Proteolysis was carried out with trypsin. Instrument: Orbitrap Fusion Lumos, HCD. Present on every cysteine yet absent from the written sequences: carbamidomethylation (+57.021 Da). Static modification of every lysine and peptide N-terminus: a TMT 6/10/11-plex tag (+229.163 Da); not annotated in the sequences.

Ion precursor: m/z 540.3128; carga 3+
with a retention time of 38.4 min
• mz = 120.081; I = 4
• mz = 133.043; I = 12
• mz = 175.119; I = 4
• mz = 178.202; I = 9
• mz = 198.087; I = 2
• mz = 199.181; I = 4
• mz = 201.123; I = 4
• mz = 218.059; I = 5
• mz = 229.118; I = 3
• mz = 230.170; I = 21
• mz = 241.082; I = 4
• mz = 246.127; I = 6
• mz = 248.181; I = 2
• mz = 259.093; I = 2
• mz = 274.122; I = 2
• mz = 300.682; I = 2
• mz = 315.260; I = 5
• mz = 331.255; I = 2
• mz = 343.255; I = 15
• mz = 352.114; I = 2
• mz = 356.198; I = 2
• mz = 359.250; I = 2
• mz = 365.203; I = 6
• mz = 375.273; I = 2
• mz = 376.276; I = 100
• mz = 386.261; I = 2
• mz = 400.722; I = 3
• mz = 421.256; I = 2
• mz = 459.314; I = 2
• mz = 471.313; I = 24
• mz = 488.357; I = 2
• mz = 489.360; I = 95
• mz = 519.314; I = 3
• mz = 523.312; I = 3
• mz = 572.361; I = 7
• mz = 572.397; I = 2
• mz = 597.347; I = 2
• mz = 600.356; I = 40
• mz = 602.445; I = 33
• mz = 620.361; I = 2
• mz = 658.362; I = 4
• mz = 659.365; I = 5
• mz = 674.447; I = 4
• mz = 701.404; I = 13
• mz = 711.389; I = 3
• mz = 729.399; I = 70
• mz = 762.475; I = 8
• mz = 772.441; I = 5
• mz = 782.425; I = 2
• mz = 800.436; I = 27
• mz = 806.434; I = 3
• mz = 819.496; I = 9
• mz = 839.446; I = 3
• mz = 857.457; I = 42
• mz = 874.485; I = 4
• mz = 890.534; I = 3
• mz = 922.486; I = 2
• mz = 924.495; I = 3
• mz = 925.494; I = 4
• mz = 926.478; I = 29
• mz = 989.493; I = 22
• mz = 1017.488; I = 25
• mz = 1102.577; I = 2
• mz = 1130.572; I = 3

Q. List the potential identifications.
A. IQEEAGCLIK - very high, 99%

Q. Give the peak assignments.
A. 376.28 is y1, 489.36 is y2, 729.40 is b4, 857.46 is b6, 600.36 is b3, 602.45 is y3, 800.44 is b5, 1017.49 is b7, 471.31 is b2, 989.49 is a7, 230.17 is cleaved tag, 343.26 is b1, 701.40 is a4, 133.04 is Imm-C(cam), 819.50 is y5, 762.48 is y4, 572.36 is a3, 246.13 is int(CL-CO), 315.26 is a1, 218.06 is int(GC), 772.44 is a5, 241.08 is int(EE-H2O), 1130.57 is b8, 890.53 is y6, 839.45 is b6-H2O, 711.39 is b4-H2O, 274.12 is int(CL), 782.43 is b5-H2O, 259.09 is int(EE), 1102.58 is a8, 359.25 is y1-NH3

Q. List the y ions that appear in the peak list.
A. y1, y2, y3, y4, y5 and y6.

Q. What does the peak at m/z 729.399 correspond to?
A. m/z 729.399 represents b4, namely the first 4 residues (IQEE), charge 1+.